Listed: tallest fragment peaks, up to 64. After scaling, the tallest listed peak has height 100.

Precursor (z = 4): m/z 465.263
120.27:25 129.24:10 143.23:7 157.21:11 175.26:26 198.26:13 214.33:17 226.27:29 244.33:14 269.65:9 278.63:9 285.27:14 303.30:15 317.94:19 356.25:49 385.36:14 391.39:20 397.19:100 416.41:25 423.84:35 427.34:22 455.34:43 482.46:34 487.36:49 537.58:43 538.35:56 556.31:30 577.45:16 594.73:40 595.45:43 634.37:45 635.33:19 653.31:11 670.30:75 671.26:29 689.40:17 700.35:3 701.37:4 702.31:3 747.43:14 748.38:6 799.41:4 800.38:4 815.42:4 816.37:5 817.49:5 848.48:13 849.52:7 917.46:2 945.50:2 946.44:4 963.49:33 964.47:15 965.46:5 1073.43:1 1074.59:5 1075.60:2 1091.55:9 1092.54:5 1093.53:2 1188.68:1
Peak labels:
397.19: y10+++
670.30: b6+
538.35: b5-H2O+
487.36: y4+
356.25: b3+
634.37: y5+
455.34: b4+
594.73: y10++
482.46: y8++
963.49: y8+
556.31: b5+ or b10++
671.26: b6+ 13C
175.26: y1+
416.41: y3+
120.27: immonium F
427.34: a4+
317.94: y5++
635.33: y5+ 13C
303.30: y2+
964.47: y8+ 13C
244.33: y4++
285.27: b2+
747.43: y6+
848.48: y7+
653.31: b6-NH3+
157.21: y1-H2O+
278.63: b5++
1091.55: y9+
849.52: y7+ 13C
143.23: b2++
748.38: y6+ 13C
1074.59: y9-NH3+
1092.54: y9+ 13C
1075.60: y9-NH3+ 13C
945.50: y8-H2O+
1188.68: y10+
Rank 1: RQAVTNPQN[Deamidated]TLFAIKR
Confidence in the match: very likely, 90%
Mods: deamidation on N9 | Formula: C81H136N26O24 | Calculated mass: 1857.0221 Da | Explained intensity: 74%

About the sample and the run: The peptides come from proteins digested with trypsin. Fragmentation by HCD; spectra measured on Orbitrap Fusion. Expect fragment mass errors of up to 0.5 m/z.